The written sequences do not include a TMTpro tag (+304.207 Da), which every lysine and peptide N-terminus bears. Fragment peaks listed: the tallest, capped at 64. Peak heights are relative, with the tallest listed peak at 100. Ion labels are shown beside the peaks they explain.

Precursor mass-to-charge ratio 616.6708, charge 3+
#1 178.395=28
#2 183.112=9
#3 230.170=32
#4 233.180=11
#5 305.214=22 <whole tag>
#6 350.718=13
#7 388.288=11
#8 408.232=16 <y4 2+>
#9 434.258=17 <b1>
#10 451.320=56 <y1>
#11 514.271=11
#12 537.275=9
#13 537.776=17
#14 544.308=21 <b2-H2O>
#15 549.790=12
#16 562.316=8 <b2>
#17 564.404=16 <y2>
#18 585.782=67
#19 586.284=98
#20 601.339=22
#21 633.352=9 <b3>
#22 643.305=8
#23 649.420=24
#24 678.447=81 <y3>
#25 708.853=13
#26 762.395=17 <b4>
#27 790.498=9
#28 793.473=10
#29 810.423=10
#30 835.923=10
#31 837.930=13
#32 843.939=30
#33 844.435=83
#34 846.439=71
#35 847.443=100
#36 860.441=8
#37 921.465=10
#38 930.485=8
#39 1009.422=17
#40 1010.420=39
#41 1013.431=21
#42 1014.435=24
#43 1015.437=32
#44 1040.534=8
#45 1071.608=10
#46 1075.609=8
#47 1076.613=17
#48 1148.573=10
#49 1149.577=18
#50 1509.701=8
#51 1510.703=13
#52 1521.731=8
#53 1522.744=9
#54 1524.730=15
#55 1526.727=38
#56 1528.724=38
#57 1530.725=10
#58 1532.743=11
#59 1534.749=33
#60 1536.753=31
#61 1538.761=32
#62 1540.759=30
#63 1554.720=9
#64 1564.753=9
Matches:
1. EQAEASIDNLK plus a sodium ion in place of a proton (+21.982 Da), site not determined 90%
From protein: Protein ZEO1 (ZEO1, Q08245)
Protein positions: 35-45
Taxon: Saccharomyces cerevisiae
Measured neutral mass: 1846.991 Da

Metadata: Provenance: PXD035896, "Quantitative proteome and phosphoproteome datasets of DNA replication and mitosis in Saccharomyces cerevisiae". Sample source (organism): Saccharomyces cerevisiae. The study profiles proteome and phosphoproteome changes during S-phase progression and mitotic arrest in budding yeast. Triplicate cultures were synchronized in G1 with alpha factor and released into fresh medium (harvested at 30 and 40 min, early and late S-phase) or into nocodazole (harvested at 90 min, mitotic arrest). Samples were multiplexed with TMT isobaric tags. Conditions of this sample: strain: W303; material: cells; genotype: wild type; medium: YEPD (yeast extract, peptone, glucose); method: TMT isobaric labelling. The protease used was trypsin. Tandem mass spectra were obtained by HCD.